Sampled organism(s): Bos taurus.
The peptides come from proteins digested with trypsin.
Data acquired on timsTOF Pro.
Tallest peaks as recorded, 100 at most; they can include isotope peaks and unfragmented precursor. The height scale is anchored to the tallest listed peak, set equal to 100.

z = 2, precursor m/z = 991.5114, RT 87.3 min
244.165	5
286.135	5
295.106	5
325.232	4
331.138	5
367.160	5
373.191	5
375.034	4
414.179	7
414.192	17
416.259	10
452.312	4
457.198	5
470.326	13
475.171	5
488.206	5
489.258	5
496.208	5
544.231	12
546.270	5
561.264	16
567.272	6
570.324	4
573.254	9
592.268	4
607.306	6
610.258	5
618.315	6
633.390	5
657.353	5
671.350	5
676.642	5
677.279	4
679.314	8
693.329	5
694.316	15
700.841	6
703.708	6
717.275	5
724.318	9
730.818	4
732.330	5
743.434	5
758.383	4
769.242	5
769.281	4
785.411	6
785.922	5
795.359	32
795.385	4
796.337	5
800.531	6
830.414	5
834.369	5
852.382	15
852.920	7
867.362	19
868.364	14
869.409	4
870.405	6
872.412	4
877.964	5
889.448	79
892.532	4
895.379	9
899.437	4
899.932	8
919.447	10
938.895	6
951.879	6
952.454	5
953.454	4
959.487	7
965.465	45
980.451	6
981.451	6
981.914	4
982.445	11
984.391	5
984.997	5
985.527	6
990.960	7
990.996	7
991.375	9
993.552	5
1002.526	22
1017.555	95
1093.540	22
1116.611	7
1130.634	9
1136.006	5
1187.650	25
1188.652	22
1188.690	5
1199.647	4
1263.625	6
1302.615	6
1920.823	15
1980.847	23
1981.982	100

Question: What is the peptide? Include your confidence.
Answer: DLGQFYAGLPAESYPIIK
Assignment confidence: 0.99

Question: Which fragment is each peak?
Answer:
286.14	b3
414.19	b4
470.33	y4
544.23	b5-17
561.26	b5
633.39	y5
724.32	b6
795.36	b7
834.37	b8-18
852.38	b8
965.47	b9
1017.56	y9
1130.63	y10
1187.65	y11
1188.65	y11 iso1
Likely also present: LAMQEFM[Oxidation]ILPVGAENFR [z=2] - y6 693.33, b7 867.36, y8 889.45, b8 980.45, y9 1002.53